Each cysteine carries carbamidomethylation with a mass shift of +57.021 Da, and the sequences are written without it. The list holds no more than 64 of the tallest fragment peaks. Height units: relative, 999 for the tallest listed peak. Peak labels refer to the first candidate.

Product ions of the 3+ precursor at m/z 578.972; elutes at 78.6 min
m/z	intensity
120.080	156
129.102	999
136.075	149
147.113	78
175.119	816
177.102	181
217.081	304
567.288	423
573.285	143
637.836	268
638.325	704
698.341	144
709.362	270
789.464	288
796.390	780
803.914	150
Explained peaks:
y1+ 175.119
y8+ 796.390
y6+ 638.325
y5+ 567.288
y7+ 709.362
y15++ 803.914
imm(Y) 136.075
b6+ 698.341
Top hit: KPEDVEKLSAAGYTAR
How sure: highly likely
Lower-ranked matches: none
PTMs: none
Chemical formula: C75H123N21O26
Calculated monoisotopic mass: 1733.8948 Da
Explained intensity: 59%
Protein match: Oxidoreductase, short-chain dehydrogenase/reductase family (PP_1274, Q88ND8)
Residues: 34-49
Protein's organism: Pseudomonas putida
Neutral mass: 1733.894 Da
Stretches of unproven order: P2-E6, K7-L8, G12-A15

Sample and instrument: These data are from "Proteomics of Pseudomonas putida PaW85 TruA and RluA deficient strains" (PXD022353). Sample: Pseudomonas putida KT2440. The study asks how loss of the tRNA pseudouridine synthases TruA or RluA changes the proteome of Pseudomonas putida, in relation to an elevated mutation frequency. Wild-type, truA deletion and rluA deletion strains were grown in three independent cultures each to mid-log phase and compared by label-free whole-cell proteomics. Recorded for this sample: strain: PaW85 (KT2440 isogenic); material: whole cells; genotype: wild type; medium: M9 glucose + casamino acids; time: mid-log phase. Enzymatic digestion was performed using trypsin. The mass spectrometer used for acquisition was LTQ Orbitrap XL.